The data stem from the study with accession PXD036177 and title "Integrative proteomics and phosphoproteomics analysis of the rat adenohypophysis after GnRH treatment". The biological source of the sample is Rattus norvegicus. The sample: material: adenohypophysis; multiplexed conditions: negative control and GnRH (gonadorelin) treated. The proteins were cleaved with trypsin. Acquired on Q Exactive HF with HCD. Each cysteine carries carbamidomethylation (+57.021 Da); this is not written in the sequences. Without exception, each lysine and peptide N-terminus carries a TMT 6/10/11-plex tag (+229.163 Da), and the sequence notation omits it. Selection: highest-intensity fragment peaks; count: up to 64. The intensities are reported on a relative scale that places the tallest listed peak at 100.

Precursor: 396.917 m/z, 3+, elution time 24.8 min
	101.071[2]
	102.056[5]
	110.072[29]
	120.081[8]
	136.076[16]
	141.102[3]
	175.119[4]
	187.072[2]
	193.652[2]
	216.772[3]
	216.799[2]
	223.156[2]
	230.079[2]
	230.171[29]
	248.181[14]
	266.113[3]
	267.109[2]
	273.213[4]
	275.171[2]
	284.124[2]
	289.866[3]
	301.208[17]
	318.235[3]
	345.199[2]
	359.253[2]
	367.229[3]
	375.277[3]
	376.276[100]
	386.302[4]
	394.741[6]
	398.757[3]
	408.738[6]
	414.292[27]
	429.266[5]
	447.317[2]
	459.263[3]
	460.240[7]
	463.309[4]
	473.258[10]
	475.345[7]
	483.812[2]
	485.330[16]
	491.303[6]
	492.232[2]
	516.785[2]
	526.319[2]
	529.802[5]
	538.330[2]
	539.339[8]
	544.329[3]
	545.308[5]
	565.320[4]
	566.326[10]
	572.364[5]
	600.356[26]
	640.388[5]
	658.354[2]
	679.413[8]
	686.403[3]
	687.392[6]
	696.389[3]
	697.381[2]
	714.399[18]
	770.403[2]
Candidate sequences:
  AIADNVK (98%)
Molecular formula: C47[13C]8H95N11[15N]2O15; Theoretical neutral mass: 1187.7280 Da; Explained intensity: 53%; Cleavages seen: 6 of 6; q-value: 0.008; Order not fixed by the main ion series: none
Peak identities: 187.072 [int. AD], 230.079 [int. DN], 230.171 [whole tag], 273.213 [a1], 301.208 [b1], 359.253 [y1-NH3], 376.276 [y1], 414.292 [b2], 475.345 [y2], 485.330 [b3], 572.364 [y3-NH3], 600.356 [b4], 686.403 [y4-H2O], 687.392 [y4-NH3], 696.389 [b5-H2O], 714.399 [b5]